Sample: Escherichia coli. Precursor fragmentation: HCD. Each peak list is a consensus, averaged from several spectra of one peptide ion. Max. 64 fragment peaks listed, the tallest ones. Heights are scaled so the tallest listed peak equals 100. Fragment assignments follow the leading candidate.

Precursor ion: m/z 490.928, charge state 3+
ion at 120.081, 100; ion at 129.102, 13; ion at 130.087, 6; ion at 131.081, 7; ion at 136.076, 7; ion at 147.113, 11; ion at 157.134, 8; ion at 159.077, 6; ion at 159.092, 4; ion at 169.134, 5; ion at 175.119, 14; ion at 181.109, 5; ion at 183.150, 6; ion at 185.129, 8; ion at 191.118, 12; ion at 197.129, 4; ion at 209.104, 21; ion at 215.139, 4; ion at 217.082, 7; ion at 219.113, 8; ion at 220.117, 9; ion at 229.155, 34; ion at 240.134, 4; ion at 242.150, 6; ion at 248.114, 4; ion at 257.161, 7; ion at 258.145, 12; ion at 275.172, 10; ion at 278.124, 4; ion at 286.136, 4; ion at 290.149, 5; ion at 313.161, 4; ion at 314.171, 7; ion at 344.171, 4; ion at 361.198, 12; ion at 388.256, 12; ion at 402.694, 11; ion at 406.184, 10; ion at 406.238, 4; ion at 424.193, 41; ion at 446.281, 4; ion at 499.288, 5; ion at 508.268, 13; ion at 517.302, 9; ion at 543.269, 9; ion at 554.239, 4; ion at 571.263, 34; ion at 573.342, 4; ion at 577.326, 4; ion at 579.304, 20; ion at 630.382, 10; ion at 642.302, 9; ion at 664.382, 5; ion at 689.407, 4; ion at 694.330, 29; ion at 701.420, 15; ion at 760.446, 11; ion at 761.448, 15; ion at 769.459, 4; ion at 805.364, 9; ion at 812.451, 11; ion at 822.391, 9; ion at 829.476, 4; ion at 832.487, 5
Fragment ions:
ion	m/z
imm(F)	120.081
y1-18	129.102
y1-17	130.087
int(AS-28)	131.081
y1	147.113
int(AL-28)	157.134
int(AS)	159.077
a2	181.109
int(AL)	185.129
int(FA-28)	191.118
b2	209.104
int(FA)	219.113
int(LQ)	242.150
y2-18	257.161
y2-17	258.145
y2	275.172
b3-18	278.124
b5^2	286.136
int(ALE)	314.171
y3	388.256
b4-18	406.184
y7-18^2	406.238
b4	424.193
y4-18	499.288
y4	517.302
a5	543.269
b5-17	554.239
b5	571.263
y5	630.382
b6	642.302
y6	701.420
y7-17	812.451
y7	829.476
Sequence: HASQFAQALELQK
ID confidence: 0.99
Chemical formula: C65H103N19O20
Cleavages seen: 10 of 12
From protein: 1-deoxyxylulose-5-phosphate synthase YajO (yajO, P77735)
Position in protein: 160-172
Protein's organism: Escherichia coli
Order taken from the database: H1-A2, S3-Q4